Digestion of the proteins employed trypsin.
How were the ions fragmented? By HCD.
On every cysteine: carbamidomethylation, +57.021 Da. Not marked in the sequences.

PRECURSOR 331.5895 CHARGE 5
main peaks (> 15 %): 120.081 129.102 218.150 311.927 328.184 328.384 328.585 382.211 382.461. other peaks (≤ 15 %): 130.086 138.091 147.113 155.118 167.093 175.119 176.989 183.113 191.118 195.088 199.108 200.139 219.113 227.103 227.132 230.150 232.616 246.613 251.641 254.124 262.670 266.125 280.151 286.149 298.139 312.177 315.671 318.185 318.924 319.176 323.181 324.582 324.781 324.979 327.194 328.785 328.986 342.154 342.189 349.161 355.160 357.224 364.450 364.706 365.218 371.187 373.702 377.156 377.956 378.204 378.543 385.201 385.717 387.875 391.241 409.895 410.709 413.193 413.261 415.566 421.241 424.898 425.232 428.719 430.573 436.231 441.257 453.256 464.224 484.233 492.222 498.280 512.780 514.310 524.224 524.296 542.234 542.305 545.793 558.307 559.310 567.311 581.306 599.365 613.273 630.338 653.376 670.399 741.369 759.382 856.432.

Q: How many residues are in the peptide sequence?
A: Residues: 15.

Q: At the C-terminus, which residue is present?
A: Lysine, K.

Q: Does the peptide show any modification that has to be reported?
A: Nope.

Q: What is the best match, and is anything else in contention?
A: KANRVTKPEAGHFAK (prob. 0.99)

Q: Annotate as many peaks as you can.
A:
precursor-NH3^5+ 328.184
precursor-NH3^5+ M+1 328.384
y_1-H2O 129.102
Imm-F 120.081
precursor-NH3^5+ M+2 328.585
y_2 218.150
y_1 147.113
y_3 365.218
y_8^3+ 286.149
b_6 670.399
y_8^2+ 428.719
precursor-NH3^5+ M+3 328.785
y_1-NH3 130.086
y_3^2+ 183.113
y_6 630.338
y_6^2+ 315.671
y_7 759.382
internal ANR 342.189
y_7-H2O^2+ 371.187
b_7-NH3^2+ 391.241
internal PEAGH 492.222
b_6-NH3^2+ 327.194
internal ANRV 441.257
b_4-NH3^2+ 227.132
internal PEA 298.139
b_2 200.139
internal AGHF 413.193
internal AGH 266.125
y_8 856.432
b_4-NH3 453.256
y_5^2+ 280.151
b_6-NH3 653.376
internal RVT 357.224
y_4^2+ 251.641
y_7-H2O 741.369
b_12^3+ 430.573
internal GHF 342.154
internal PEAG 355.160

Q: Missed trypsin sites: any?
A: Missed cleavages: 2; C-terminal to K1 and R4.

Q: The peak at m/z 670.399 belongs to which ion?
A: m/z 670.399 is due to b_6, that is, the first 6 residues (KANRVT), charge 1+.